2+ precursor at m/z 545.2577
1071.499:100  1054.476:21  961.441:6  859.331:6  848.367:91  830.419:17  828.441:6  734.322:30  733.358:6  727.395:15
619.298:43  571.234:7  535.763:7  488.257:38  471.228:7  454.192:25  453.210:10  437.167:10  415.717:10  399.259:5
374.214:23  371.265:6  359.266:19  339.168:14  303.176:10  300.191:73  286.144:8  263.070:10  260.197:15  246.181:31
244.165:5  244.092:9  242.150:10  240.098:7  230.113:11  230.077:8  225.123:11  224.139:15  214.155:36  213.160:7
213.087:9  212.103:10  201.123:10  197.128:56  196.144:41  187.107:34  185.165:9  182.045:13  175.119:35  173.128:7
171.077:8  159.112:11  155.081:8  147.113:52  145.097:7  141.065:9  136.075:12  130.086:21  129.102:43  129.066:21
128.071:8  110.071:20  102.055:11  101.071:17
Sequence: QLNDMNAQR - 99%
Mods: none
Chemical formula: C42H72N16O16S
Calculated monoisotopic mass: 1088.5033 Da
Share of listed intensity explained: 33%
Bond coverage: 8 of 8
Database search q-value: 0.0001
Order taken from the database: none
Interpreted peaks: y1 (175.119) | y2 (303.176) | y3 (374.214) | y4 (488.257) | y5 (619.298) | y6 (734.322) | y7 (848.367) | y8 (961.441) | b2 (242.150) | b2-H2O (224.139) | b2-NH3 (225.123) | b3-NH3 (339.168) | b4-H2O (453.210) | b4-NH3 (454.192) | a1 (101.071) | a2 (214.155)

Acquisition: Organism: Danio rerio. The sample: material: larval heads. Digestion: trypsin. MS used: Q Exactive. Fragment peaks have been charge-reduced to 1+ wherever their charge could be determined.